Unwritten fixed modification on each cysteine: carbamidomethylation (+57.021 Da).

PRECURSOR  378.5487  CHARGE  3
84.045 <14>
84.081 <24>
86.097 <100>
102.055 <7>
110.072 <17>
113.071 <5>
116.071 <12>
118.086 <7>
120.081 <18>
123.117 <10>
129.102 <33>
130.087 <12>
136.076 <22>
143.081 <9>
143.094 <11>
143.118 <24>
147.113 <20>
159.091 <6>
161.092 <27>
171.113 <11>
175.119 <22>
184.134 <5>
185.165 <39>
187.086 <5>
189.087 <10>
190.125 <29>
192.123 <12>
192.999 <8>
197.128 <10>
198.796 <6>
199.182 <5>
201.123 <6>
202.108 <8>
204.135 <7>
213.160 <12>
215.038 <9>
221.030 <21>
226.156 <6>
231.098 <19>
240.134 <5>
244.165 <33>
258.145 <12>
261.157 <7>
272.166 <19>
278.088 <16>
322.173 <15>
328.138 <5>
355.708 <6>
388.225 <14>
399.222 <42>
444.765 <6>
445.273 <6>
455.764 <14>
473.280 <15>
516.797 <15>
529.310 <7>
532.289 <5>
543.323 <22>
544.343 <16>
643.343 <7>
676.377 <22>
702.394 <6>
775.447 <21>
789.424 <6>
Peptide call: TSGLVFREPK
Estimated probability: 0.99
Elemental formula: C51H84N14O15
Monoisotopic mass: 1132.6241 Da
Precursor mass error: +0.2 ppm
Bonds covered: 8 of 9
Observed mass: 1132.624 Da
Peak labels: 84.045 = Imm-E-H2O, 84.081 = Imm-K-NH3, 86.097 = Imm-L/I, 102.055 = Imm-E, 120.081 = Imm-F, 129.102 = y1-H2O, 130.087 = y1-NH3, 147.113 = y1, 161.092 = a2, 189.087 = b2, 226.156 = y2-H2O, 240.134 = int. SGL-H2O, 244.165 = y2, 258.145 = int. SGL, 388.225 = y6 2+, 444.765 = y7 2+, 473.280 = y8 2+, 516.797 = y9 2+, 529.310 = y4, 532.289 = int. VFRE, 676.377 = y5, 775.447 = y6

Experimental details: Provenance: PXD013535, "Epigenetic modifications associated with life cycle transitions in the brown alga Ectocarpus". The sample material stems from Ectocarpus siliculosus. The sample: strain: Ec32; material: histones from isolated nuclei; extract: acid-extracted histones, SDS-PAGE gel band, protease digest. Digest: trypsin. Note that the data were acquired on Q Exactive HF-X with HCD fragmentation.